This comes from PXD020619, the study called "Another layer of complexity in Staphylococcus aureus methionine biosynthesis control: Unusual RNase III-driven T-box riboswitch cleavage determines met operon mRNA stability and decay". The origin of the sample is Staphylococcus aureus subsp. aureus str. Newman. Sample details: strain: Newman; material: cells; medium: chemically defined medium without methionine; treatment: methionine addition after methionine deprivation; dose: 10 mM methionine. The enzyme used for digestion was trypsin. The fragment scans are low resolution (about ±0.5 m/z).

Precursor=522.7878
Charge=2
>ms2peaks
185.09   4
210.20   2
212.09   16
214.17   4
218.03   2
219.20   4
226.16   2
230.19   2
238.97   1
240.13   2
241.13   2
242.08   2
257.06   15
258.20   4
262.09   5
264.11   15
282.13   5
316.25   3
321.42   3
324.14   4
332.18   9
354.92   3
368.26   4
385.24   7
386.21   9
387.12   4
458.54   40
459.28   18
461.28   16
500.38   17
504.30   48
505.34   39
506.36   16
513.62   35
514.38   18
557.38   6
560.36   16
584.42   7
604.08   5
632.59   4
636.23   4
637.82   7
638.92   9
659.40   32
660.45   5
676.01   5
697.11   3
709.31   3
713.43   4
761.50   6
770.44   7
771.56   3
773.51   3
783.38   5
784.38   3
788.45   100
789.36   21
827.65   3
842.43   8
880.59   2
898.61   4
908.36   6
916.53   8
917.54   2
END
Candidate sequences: {"[Carbamidomethyl]-AKEVVENAK": "fair"}
Neutral mass: 1043.561 Da
Ion assignments: y7+ at 788.45 | y8++ at 458.54 | p-H2O++ at 513.62 | y6+ at 659.40 | y7+ 13C at 789.36 | y5+ at 560.36 | y4+ at 461.28 | b2+ at 257.06 | b3+ at 386.21 | y3+ at 332.18 | y8+ at 916.53 | b5+ at 584.42 | y7-H2O+ at 770.44 | y6+ 13C at 660.45 | b6+ at 713.43 | b3-H2O+ at 368.26 | y7-H2O+ 13C at 771.56 | b2-NH3+ at 240.13 | y8+ 13C at 917.54